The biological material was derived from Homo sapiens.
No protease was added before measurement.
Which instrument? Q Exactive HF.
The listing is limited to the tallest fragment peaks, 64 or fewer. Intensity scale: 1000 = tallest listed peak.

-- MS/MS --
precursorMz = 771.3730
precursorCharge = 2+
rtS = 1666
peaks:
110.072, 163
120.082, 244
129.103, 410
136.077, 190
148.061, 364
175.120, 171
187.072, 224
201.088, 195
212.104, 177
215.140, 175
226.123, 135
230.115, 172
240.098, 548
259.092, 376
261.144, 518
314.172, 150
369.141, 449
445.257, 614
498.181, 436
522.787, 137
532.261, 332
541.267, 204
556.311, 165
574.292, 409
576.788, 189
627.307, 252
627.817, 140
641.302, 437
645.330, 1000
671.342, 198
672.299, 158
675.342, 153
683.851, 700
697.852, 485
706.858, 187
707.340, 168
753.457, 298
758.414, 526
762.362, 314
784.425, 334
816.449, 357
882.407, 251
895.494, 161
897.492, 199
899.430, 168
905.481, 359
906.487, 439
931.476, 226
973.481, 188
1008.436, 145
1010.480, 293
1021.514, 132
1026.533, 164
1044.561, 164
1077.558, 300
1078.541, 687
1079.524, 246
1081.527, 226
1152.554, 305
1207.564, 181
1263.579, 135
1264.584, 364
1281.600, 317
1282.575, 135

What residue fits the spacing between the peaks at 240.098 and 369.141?
The spacing comes out at 129.043. That corresponds to glutamate (E), residue mass 129.043.

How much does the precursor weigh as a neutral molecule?
The expression (m/z − 1.00728) × 2 evaluates to 1540.731 Da.

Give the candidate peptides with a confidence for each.
(pyro)-QQEELDRKAAELE (99%)

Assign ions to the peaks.
148.061: y1
261.144: y2
532.261: y5
816.449: y7
931.476: y8
1044.561: y9
522.787: y9(2+)
240.098: b2
369.141: b3
498.181: b4
882.407: b7
1010.480: b8
1081.527: b9
541.267: b9(2+)
1152.554: b10
576.788: b10(2+)
1281.600: b11
641.302: b11(2+)
697.852: b12(2+)
706.858: y12-18(2+)
707.340: y12-17(2+)
1263.579: b11-18
1264.584: b11-17
212.104: a2
762.362: precursor-18(2+)
201.088: internal AE
259.092: internal EE
314.172: internal AEL

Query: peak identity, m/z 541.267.
The ion observed at m/z 541.267 is b9(2+). It represents the first 9 residues (QQEELDRKA), charge 2+.

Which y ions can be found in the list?
y1, y2, y5, y7, y8 and y9.